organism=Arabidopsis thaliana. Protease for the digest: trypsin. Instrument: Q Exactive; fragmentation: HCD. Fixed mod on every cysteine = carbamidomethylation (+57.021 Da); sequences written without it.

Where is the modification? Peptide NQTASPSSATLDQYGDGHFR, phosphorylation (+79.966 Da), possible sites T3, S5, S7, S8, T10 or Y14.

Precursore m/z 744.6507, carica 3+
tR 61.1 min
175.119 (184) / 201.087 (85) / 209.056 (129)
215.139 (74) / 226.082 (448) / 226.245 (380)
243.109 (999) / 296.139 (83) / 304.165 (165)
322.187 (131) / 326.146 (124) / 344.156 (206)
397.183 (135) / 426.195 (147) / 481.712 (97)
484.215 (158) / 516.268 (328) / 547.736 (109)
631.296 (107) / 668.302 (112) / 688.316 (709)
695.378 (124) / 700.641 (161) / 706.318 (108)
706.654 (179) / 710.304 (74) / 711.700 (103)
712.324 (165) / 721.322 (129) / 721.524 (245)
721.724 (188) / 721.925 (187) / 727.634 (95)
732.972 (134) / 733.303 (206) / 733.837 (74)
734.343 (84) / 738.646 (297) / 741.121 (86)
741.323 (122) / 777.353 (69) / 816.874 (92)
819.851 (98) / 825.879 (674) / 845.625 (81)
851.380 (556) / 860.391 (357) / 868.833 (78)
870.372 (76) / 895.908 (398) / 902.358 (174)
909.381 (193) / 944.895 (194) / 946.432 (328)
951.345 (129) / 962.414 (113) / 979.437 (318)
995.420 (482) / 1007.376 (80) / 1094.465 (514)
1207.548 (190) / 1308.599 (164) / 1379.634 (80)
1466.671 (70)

Agreement with b3 at 344.156, y16^2 at 909.381 and y17^2 at 944.895 is found for S5 but not for T3. Looking at y14^2 at 777.353 and y15^2 at 825.879, the match is with S5, not with S7. A fit to y13^2 at 733.837, y15^2 at 825.879 and y13 at 1466.671 is obtained with S5 and not with S8. The residue carrying it is S5: NQTAS[Phospho]PSSATLDQYGDGHFR.

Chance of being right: 98%
What each peak is:
  175.119 y1
  215.139 int TL
  226.082 b2-NH3
  243.109 b2
  322.187 y2
  326.146 b3-H2O
  344.156 b3
  397.183 b4-H2O
  426.195 y7^2
  481.712 y8-NH3^2
  484.215 b5-H3PO4
  516.268 y4
  547.736 y9^2
  631.296 y5
  668.302 b7-H3PO4
  688.316 y6
  733.837 y13^2
  734.343 y13^2 13C
  738.646 precursor-H2O^3
  777.353 y14^2
  816.874 y15-H2O^2
  825.879 y15^2
  851.380 y7
  860.391 y16-H3PO4^2
  895.908 y17-H3PO4^2
  909.381 y16^2
  944.895 y17^2
  946.432 y18-H3PO4^2
  962.414 y8-NH3
  979.437 y8
  995.420 y18^2
  1007.376 b10-H2O
  1094.465 y9
  1207.548 y10
  1308.599 y11
  1379.634 y12
  1466.671 y13